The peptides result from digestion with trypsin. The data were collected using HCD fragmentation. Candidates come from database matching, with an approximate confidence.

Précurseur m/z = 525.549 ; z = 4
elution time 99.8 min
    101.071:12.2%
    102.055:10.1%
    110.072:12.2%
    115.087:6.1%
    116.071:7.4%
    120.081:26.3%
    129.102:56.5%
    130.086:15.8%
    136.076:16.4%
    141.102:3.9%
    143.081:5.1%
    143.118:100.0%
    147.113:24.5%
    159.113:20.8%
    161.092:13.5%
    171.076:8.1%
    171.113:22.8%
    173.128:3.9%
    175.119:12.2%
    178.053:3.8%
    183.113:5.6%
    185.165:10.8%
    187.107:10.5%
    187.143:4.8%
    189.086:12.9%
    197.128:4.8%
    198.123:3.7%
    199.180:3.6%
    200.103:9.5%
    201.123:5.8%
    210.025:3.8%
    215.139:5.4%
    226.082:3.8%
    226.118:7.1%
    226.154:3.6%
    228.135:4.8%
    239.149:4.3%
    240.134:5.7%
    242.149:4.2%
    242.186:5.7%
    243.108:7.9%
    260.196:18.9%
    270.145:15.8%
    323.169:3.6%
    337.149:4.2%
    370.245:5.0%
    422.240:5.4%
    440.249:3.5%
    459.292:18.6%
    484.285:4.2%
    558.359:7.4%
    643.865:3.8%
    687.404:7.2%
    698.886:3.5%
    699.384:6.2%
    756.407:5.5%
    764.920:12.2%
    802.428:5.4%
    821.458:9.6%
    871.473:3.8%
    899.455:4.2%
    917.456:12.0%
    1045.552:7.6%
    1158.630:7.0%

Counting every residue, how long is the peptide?
It has 19 residues.

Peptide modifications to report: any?
Modifications to report: none.

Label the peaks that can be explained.
m/z 147.113: y1
m/z 260.196: y2
m/z 459.292: y4
m/z 558.359: y5
m/z 687.404: y6
m/z 802.428: y7
m/z 917.456: y8
m/z 1045.552: y9
m/z 1158.630: y10
m/z 643.865: y11^2
m/z 764.920: y13^2
m/z 821.458: y14^2
m/z 171.113: b2
m/z 129.102: y1-H2O
m/z 130.086: y1-NH3
m/z 242.186: y2-H2O
m/z 370.245: y3-H2O
m/z 698.886: y12-H2O^2
m/z 699.384: y12-NH3^2
m/z 756.407: y13-NH3^2
m/z 440.249: b5-H2O
m/z 143.118: a2
m/z 159.113: int(SV-CO)
m/z 161.092: int(TS-CO)
m/z 171.076: int(TS-H2O)
m/z 187.107: int(SV)
m/z 187.143: int(LT-CO)
m/z 189.086: int(TS)
m/z 197.128: int(LT-H2O)
m/z 200.103: int(AQ)
m/z 215.139: int(LT)
m/z 228.135: int(IN)
m/z 242.149: int(QL)
m/z 243.108: int(NQ)
m/z 484.285: int(INQK)
m/z 101.071: imm Q
m/z 102.055: imm E

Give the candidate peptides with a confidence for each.
GLTSVINQKLKDDEVAQLK
Posterior probability: 99%
Other possibilities: none